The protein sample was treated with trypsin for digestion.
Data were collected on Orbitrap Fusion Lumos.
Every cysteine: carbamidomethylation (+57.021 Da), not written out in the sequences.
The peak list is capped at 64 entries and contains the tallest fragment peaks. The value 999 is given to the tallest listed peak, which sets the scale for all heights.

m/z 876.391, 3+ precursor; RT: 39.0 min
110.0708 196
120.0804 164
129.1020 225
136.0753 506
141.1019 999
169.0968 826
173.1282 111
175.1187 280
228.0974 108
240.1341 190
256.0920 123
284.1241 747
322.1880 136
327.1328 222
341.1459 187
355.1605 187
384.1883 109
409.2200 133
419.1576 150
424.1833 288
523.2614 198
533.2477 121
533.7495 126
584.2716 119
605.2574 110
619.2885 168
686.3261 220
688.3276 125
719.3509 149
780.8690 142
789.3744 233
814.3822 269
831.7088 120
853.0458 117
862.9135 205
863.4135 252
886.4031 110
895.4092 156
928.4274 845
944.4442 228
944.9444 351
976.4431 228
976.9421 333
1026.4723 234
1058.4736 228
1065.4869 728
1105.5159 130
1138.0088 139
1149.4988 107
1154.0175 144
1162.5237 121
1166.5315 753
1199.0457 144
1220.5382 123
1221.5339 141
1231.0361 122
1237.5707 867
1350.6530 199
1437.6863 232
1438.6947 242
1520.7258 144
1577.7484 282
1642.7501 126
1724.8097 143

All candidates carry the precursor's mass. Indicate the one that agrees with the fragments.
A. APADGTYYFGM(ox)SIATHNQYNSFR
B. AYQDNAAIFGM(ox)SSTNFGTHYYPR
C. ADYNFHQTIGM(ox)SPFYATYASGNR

Candidate A: APADGTYYFGM(ox)SIATHNQYNSFR.

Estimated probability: 0.99
Ion assignments: {"imm(H)": 110.0708, "imm(F)": 120.0804, "imm(Y)": 136.0753, "a2": 141.1019, "b2": 169.0968, "y1": 175.1187, "b3": 240.1341, "PAD internal": 284.1241, "y2": 322.1880, "YY internal": 327.1328, "PADG internal": 341.1459, "b4": 355.1605, "y3": 409.2200, "y4": 523.2614, "y8++": 533.2477, "y8++ iso1": 533.7495, "PADGTY internal": 605.2574, "y10++": 619.2885, "y5": 686.3261, "y12++": 719.3509, "y6": 814.3822, "y15-NH3++": 886.4031, "y7": 928.4274, "y16-CH4SO++": 944.4442, "y16-CH4SO++ iso1": 944.9444, "y16++": 976.4431, "y16++ iso1": 976.9421, "y8": 1065.4869, "y9-NH3": 1149.4988, "y9": 1166.5315, "y10-NH3": 1220.5382, "y21-NH3++": 1221.5339, "y10": 1237.5707, "y11": 1350.6530, "y12": 1437.6863, "y12 iso1": 1438.6947, "y13-CH4SO": 1520.7258, "y14-CH4SO": 1577.7484, "y15-CH4SO": 1724.8097}